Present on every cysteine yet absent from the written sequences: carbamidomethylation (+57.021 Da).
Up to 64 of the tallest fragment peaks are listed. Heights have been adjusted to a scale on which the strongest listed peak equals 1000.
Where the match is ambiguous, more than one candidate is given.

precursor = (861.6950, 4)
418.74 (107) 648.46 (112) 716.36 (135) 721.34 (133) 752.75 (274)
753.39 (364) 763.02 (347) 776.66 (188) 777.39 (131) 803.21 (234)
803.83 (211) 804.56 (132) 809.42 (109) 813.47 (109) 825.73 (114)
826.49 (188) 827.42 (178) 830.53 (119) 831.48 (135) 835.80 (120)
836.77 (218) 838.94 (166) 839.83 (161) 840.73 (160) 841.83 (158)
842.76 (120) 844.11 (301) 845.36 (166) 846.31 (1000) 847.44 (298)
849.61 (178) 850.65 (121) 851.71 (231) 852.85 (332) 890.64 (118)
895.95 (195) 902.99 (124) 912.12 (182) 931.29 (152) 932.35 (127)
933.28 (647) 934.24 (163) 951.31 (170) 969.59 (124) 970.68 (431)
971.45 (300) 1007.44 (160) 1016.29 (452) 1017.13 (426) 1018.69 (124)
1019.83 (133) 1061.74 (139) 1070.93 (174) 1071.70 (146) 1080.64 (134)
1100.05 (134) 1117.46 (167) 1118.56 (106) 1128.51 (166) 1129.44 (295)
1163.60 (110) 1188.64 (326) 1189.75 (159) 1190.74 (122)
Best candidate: AYYHLLEQVAPKGDEEGIPAVVIDM(ox)SGLREK
Reliability: 90%
Other candidates: nothing close
Chemical formula: C153H243N39O49S; Calculated mass: 3442.7443 Da; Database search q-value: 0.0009; Protein's organism: Mus musculus; Order taken from the database: A1-H4, L6-E7, P11-K12, G13-V21, V22-K31
Marked peaks:
418.74 (107) [?] 648.46 (112) [b5] 716.36 (135) [?] 721.34 (133) [?] 752.75 (274) [?]
753.39 (364) [?] 763.02 (347) [?] 776.66 (188) [?] 777.39 (131) [?] 803.21 (234) [?]
803.83 (211) [?] 804.56 (132) [?] 809.42 (109) [?] 813.47 (109) [?] 825.73 (114) [?]
826.49 (188) [?] 827.42 (178) [?] 830.53 (119) [?] 831.48 (135) [?] 835.80 (120) [?]
836.77 (218) [?] 838.94 (166) [?] 839.83 (161) [?] 840.73 (160) [?] 841.83 (158) [?]
842.76 (120) [?] 844.11 (301) [?] 845.36 (166) [?] 846.31 (1000) [?] 847.44 (298) [?]
849.61 (178) [?] 850.65 (121) [?] 851.71 (231) [?] 852.85 (332) [?] 890.64 (118) [b7]
895.95 (195) [?] 902.99 (124) [?] 912.12 (182) [?] 931.29 (152) [?] 932.35 (127) [?]
933.28 (647) [?] 934.24 (163) [?] 951.31 (170) [y8 or b17^2] 969.59 (124) [?] 970.68 (431) [y27^3]
971.45 (300) [?] 1007.44 (160) [?] 1016.29 (452) [y19^2] 1017.13 (426) [?] 1018.69 (124) [b8]
1019.83 (133) [?] 1061.74 (139) [?] 1070.93 (174) [?] 1071.70 (146) [?] 1080.64 (134) [?]
1100.05 (134) [?] 1117.46 (167) [b9] 1118.56 (106) [b9+i] 1128.51 (166) [y21^2] 1129.44 (295) [?]
1163.60 (110) [y10] 1188.64 (326) [b10] 1189.75 (159) [b10+i] 1190.74 (122) [?]

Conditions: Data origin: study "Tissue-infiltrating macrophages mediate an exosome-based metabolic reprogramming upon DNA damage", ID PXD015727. The sample derives from Mus musculus. Conditions of this sample: run type: fraction series; material: bone marrow-derived macrophage conditioned medium; medium: serum-free medium; time: 24 hours culture; extract: SDS-PAGE gel slices, in-gel trypsin digest. Proteolysis was carried out with trypsin. Recorded on LTQ Orbitrap. Fragment m/z values are accurate only to about 0.5.